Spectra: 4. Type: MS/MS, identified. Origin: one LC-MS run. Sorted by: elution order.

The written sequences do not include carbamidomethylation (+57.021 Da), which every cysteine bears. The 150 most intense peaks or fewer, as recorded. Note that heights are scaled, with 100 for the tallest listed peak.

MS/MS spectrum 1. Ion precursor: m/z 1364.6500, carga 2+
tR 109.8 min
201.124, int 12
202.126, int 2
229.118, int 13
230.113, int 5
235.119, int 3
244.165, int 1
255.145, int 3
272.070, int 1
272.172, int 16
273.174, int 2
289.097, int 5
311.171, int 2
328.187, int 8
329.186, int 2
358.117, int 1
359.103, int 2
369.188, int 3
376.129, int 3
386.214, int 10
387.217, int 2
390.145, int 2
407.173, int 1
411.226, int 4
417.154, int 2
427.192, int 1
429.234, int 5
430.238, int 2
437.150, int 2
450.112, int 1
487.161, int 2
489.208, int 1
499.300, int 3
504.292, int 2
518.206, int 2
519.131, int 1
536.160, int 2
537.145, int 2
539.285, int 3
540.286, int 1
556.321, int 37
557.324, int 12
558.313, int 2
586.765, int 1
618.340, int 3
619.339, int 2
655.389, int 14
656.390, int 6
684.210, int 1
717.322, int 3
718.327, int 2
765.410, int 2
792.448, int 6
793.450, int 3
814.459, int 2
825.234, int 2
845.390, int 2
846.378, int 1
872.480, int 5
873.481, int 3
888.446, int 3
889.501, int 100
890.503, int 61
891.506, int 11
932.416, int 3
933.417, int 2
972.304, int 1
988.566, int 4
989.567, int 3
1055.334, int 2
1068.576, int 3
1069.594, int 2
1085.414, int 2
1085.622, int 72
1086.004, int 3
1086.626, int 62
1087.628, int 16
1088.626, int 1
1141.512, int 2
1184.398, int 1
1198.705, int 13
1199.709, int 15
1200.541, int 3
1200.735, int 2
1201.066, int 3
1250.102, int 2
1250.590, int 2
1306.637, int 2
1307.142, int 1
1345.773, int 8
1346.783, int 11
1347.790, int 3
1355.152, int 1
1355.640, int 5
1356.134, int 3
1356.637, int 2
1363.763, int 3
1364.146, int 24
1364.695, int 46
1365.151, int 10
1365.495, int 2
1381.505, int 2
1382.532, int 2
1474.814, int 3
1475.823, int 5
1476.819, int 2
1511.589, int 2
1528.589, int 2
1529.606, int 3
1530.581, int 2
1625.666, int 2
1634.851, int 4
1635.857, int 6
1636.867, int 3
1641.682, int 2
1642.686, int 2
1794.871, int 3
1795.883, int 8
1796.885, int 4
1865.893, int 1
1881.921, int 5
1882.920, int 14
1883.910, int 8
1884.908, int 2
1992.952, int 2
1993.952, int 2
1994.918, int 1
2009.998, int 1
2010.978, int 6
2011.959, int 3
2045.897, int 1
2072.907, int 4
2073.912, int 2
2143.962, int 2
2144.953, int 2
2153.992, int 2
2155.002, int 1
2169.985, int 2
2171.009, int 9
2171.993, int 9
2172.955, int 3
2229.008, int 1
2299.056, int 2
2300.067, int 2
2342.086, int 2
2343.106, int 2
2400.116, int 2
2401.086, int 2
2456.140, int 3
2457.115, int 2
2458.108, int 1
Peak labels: 201.124: a(2)+; 202.126: a(2)+ isotope; 229.118: b(2)+; 230.113: int. TQ; 235.119: int. PH; 255.145: y(2)-NH3+; 272.172: y(2)+; 273.174: y(2)+ isotope; 289.097: int. QC; 328.187: b(3)+; 358.117: int. CQS-H2O; 369.188: y(3)-NH3+; 376.129: int. CQS; 386.214: y(3)+; 387.217: y(3)+ isotope; 390.145: int. TQC; 411.226: b(4)-H2O+; 417.154: int. QCQ; 429.234: b(4)+; 430.238: b(4)+ isotope; 437.150: int. CEF; 450.112: int. CCE; 499.300: y(4)+; 504.292: int. PHVGI; 518.206: int. TQCQ; 536.160: int. CQSC; 537.145: int. SCCE; 539.285: b(5)-H2O+; 540.286: b(5)-H2O+ isotope; 556.321: y(5)+; 557.324: y(5)+ isotope; 618.340: int. PHVGIN; 619.339: int. PHVGIN isotope; 655.389: y(6)+; 656.390: y(6)+ isotope; 717.322: b(6)+; 718.327: b(6)+ isotope; 792.448: y(7)+; 793.450: y(7)+ isotope; 845.390: b(7)+; 872.480: y(8)-NH3+; 873.481: y(8)-NH3+ isotope; 889.501: y(8)+; 890.503: y(8)+ isotope; 891.506: y(8)+ 2nd isotope; 932.416: b(8)+; 933.417: b(8)+ isotope; 988.566: y(9)+; 989.567: y(9)+ isotope; 1085.622: y(10)+; 1086.626: y(10)+ isotope; 1087.628: y(10)+ 2nd isotope; 1088.626: y(10)+ 3rd isotope; 1198.705: y(11)+; 1199.709: y(11)+ isotope; 1345.773: y(12)+; 1346.783: y(12)+ isotope; 1347.790: y(12)+ 2nd isotope; 1381.505: b(11)+; 1474.814: y(13)+; 1475.823: y(13)+ isotope; 1476.819: y(13)+ 2nd isotope; 1528.589: b(12)+; 1634.851: y(14)+; 1635.857: y(14)+ isotope; 1636.867: y(14)+ 2nd isotope; 1641.682: b(13)+; 1642.686: b(13)+ isotope; 1794.871: y(15)+; 1795.883: y(15)+ isotope; 1796.885: y(15)+ 2nd isotope; 1881.921: y(16)+; 1882.920: y(16)+ isotope; 1883.910: y(16)+ 2nd isotope; 1884.908: y(16)+ 3rd isotope; 1992.952: y(17)-NH3+; 1993.952: y(17)-NH3+ isotope; 2169.985: y(18)+
Likeliest peptide: DIVTQCQSCCEFLPVPHVGINPR selected as M+2 (prob. 98%)
Calculated monoisotopic mass: 2725.2775 Da
Measured neutral mass: 2727.285 Da (M+2 peak)

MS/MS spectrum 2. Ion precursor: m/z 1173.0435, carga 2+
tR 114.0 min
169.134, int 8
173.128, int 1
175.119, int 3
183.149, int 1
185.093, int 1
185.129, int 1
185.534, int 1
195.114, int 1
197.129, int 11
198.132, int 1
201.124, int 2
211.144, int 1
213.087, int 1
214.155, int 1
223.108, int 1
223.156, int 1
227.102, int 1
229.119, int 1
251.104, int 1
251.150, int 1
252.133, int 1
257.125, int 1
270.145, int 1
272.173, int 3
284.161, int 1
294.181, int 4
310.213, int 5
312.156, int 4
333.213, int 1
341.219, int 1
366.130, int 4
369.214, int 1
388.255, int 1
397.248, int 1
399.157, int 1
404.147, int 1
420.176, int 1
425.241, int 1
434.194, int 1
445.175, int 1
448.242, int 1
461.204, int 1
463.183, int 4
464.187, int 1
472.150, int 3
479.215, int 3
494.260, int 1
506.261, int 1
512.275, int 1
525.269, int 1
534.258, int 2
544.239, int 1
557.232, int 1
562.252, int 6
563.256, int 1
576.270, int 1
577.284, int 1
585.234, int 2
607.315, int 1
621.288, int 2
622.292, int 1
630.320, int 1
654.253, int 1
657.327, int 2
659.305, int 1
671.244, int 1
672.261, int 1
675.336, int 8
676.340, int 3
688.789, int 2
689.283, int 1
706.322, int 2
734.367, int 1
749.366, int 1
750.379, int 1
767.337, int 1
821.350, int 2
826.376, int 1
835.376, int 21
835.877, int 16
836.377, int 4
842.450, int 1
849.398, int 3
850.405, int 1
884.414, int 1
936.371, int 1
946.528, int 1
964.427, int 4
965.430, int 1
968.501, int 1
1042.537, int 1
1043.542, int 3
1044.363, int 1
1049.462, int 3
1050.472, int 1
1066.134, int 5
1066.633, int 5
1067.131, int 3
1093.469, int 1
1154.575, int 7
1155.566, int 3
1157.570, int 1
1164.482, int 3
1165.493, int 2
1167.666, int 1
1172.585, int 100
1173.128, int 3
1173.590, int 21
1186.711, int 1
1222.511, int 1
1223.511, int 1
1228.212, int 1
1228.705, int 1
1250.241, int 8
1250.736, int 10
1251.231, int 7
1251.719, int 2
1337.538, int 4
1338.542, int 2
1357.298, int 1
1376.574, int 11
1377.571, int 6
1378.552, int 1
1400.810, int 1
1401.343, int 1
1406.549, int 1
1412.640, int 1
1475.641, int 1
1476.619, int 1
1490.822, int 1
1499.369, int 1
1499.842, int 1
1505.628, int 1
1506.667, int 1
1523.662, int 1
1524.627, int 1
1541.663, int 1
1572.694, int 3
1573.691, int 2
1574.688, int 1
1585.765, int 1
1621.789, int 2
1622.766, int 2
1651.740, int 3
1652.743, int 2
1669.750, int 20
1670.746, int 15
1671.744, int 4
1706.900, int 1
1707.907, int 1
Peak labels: 169.134: int. PV-CO; 183.149: int. LP-CO; 185.093: int. DP-CO; 195.114: int. PP; 197.129: int. PV; 198.132: int. PV isotope; 201.124: int. DI-CO; 211.144: int. LP; 213.087: int. DP; 223.108: a(2)+; 229.119: int. DI; 251.104: b(2)+; 294.181: int. PPV; 310.213: int. PVL; 312.156: int. DPV; 333.213: y(3)+; 366.130: b(3)+; 425.241: int. DPVL; 445.175: b(4)-H2O+; 448.242: y(4)+; 463.183: b(4)+; 464.187: b(4)+ isotope; 506.261: int. PPVPD; 534.258: a(5)+; 544.239: b(5)-H2O+; 562.252: b(5)+; 563.256: b(5)+ isotope; 577.284: y(5)+; 621.288: int. PPVPDD; 622.292: int. PPVPDD isotope; 657.327: b(6)-H2O+; 675.336: b(6)+; 676.340: b(6)+ isotope; 688.789: y(12)++; 706.322: y(6)+; 821.350: y(7)+; 826.376: y(15)-H2O++; 835.376: y(15)++; 835.877: y(15)++ isotope; 836.377: y(15)++ 2nd isotope; 968.501: b(9)+; 1049.462: y(9)+; 1050.472: y(9)+ isotope; 1164.482: y(10)+; 1165.493: y(10)+ isotope; 1376.574: y(12)+; 1377.571: y(12)+ isotope; 1475.641: y(13)+; 1572.694: y(14)+; 1573.691: y(14)+ isotope; 1574.688: y(14)+ 2nd isotope; 1651.740: y(15)-H2O+; 1652.743: y(15)-H2O+ isotope; 1669.750: y(15)+; 1670.746: y(15)+ isotope; 1671.744: y(15)+ 2nd isotope
Likeliest peptide: SYDPVLPPVPDDIDDEEDSVK selected as M+1 (prob. 99%)
Calculated monoisotopic mass: 2343.0642 Da
Measured neutral mass: 2344.072 Da (M+1 peak)

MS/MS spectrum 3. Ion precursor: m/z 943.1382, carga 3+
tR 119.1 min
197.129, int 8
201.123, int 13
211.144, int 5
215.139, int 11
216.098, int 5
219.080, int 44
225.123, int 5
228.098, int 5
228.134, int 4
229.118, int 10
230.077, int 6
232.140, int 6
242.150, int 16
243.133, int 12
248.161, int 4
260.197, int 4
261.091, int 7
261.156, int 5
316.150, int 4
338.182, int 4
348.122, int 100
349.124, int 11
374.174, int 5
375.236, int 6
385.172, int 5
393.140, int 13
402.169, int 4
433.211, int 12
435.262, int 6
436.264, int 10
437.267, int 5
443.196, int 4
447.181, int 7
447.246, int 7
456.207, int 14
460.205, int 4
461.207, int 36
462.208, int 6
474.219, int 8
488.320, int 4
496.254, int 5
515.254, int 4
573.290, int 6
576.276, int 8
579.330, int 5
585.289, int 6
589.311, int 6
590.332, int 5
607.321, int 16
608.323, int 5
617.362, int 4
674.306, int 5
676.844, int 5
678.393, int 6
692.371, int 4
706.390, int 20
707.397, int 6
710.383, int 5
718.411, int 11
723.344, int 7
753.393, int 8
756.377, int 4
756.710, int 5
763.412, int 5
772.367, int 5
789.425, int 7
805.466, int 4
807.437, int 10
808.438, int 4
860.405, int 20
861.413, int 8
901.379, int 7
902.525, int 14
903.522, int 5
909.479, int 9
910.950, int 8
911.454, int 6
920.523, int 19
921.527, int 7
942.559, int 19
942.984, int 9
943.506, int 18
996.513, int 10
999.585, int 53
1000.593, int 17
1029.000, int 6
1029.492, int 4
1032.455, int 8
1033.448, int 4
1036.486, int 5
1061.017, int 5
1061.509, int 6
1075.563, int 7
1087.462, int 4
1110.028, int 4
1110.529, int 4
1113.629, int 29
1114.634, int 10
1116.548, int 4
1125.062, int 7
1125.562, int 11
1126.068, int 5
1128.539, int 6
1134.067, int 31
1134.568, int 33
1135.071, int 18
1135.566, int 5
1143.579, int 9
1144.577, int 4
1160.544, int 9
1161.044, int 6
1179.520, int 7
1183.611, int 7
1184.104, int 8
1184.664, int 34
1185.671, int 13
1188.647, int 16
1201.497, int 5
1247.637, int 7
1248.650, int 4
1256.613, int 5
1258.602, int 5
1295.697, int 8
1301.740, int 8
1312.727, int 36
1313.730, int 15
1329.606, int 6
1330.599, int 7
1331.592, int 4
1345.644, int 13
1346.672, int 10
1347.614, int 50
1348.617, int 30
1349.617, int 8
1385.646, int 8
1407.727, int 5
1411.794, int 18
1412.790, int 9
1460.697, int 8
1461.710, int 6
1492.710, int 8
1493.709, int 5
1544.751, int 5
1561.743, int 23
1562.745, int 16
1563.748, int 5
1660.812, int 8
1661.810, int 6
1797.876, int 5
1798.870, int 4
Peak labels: 219.080: b(2)+; 261.156: y(2)+; 338.182: int. THV; 348.122: b(3)+; 349.124: b(3)+ isotope; 374.174: int. MEI; 433.211: a(4)+; 443.196: b(4)-H2O+; 461.207: b(4)+; 462.208: b(4)+ isotope; 576.276: y(4)+; 607.321: int. PIGTTH; 608.323: int. PIGTTH isotope; 674.306: y(11)++; 723.344: y(5)+; 772.367: y(13)-H2O++; 860.405: y(6)+; 861.413: y(6)+ isotope; 1029.000: y(18)++; 1032.455: y(8)+; 1125.062: y(20)-H2O++; 1125.562: y(20)-NH3++; 1126.068: y(20)-NH3++ isotope; 1134.067: y(20)++; 1134.568: y(20)++ isotope; 1135.071: y(20)++ 2nd isotope; 1135.566: y(20)++ 3rd isotope; 1179.520: y(9)+; 1183.611: y(21)++; 1184.104: y(21)++ isotope; 1247.637: b(12)-H2O+; 1248.650: b(12)-H2O+ isotope; 1329.606: y(11)-H2O+; 1330.599: y(11)-H2O+ isotope; 1331.592: y(11)-H2O+ 2nd isotope; 1347.614: y(11)+; 1348.617: y(11)+ isotope; 1349.617: y(11)+ 2nd isotope; 1460.697: y(12)+; 1461.710: y(12)+ isotope; 1561.743: y(13)+; 1562.745: y(13)+ isotope; 1563.748: y(13)+ 2nd isotope; 1660.812: y(14)+; 1661.810: y(14)+ isotope; 1797.876: y(15)+; 1798.870: y(15)+ isotope
Likeliest peptide: SMEIVPIGTTHVTLPAFGDHFEWNK selected as M+1 (prob. 99%)
Calculated monoisotopic mass: 2825.3847 Da
Measured neutral mass: 2826.393 Da (M+1 peak)

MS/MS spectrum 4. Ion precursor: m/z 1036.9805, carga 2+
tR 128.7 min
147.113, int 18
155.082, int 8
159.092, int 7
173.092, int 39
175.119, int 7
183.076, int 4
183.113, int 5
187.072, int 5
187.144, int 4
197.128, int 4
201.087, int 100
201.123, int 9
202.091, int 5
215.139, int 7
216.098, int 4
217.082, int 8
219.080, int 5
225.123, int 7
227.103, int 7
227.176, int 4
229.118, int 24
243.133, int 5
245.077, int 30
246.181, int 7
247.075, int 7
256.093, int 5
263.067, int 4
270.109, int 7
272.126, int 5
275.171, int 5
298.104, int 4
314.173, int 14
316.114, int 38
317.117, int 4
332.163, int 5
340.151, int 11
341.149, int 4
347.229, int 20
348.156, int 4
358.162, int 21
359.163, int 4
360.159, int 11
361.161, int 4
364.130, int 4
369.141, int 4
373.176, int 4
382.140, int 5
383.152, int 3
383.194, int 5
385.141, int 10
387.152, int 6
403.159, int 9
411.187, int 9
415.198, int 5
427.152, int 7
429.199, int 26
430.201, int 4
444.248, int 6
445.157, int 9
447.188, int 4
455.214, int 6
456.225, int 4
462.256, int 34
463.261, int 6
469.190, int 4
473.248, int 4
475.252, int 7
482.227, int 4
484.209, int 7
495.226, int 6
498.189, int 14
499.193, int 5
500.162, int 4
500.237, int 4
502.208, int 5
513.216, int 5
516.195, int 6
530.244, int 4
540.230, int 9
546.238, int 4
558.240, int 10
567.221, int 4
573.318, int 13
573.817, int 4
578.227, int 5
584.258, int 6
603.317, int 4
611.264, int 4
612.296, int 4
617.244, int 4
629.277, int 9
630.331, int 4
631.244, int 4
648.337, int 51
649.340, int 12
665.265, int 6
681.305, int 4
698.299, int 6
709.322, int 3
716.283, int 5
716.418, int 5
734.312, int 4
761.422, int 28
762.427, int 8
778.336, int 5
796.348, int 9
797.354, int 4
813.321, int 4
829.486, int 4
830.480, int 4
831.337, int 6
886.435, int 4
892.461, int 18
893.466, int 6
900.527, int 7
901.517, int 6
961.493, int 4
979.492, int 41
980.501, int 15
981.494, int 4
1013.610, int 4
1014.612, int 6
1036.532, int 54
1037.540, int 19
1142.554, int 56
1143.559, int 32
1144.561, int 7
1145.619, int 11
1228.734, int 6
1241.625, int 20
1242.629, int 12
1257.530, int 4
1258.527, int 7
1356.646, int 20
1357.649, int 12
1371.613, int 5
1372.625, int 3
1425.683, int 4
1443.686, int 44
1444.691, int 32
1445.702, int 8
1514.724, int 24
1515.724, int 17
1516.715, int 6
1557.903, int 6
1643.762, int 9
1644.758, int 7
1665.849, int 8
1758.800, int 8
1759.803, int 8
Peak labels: 147.113: y(1)+; 159.092: Imm-W; 173.092: a(2)+; 183.076: b(2)-H2O+; 183.113: int. TV-H2O; 201.087: b(2)+; 201.123: int. TV; 202.091: b(2)+ isotope; 215.139: int. EL-CO; 217.082: int. DT; 219.080: int. SM; 225.123: int. EL-H2O; 229.118: int. LD; 243.133: int. EL; 245.077: int. DE; 246.181: y(2)+; 298.104: int. DEA-H2O; 314.173: b(3)+; 316.114: int. DEA; 317.117: int. DEA isotope; 332.163: int. SML; 340.151: int. ELD-H2O; 347.229: y(3)+; 358.162: int. ELD; 359.163: int. ELD isotope; 403.159: int. WDT; 411.187: b(4)-H2O+; 415.198: int. LWD; 429.199: b(4)+; 430.201: b(4)+ isotope; 444.248: y(4)-H2O+; 462.256: y(4)+; 463.261: y(4)+ isotope; 495.226: int. YSML; 530.244: a(5)+; 540.230: b(5)-H2O+; 546.238: int. MLWD; 558.240: b(5)+; 611.264: b(6)-H2O+; 629.277: b(6)+; 630.331: y(5)-H2O+; 648.337: y(5)+; 649.340: y(5)+ isotope; 698.299: b(7)-H2O+; 761.422: y(6)+; 762.427: y(6)+ isotope; 813.321: b(8)-H2O+; 831.337: b(8)+; 892.461: y(7)+; 893.466: y(7)+ isotope; 979.492: y(8)+; 980.501: y(8)+ isotope; 1142.554: y(9)+; 1143.559: y(9)+ isotope; 1144.561: y(9)+ 2nd isotope; 1241.625: y(10)+; 1242.629: y(10)+ isotope; 1356.646: y(11)+; 1357.649: y(11)+ isotope; 1425.683: y(12)-H2O+; 1443.686: y(12)+; 1444.691: y(12)+ isotope; 1445.702: y(12)+ 2nd isotope; 1514.724: y(13)+; 1515.724: y(13)+ isotope; 1516.715: y(13)+ 2nd isotope; 1643.762: y(14)+; 1644.758: y(14)+ isotope; 1758.800: y(15)+; 1759.803: y(15)+ isotope
Likeliest peptide: AELDEASDVYSMLWDTVK selected as M+1 (prob. 99%)
Calculated monoisotopic mass: 2070.9456 Da
Measured neutral mass: 2071.946 Da (M+1 peak)

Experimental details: The biological material was derived from Mus musculus. Experimental condition: genotype: wild type. The proteins had been digested by trypsin. Precursor fragmentation: HCD.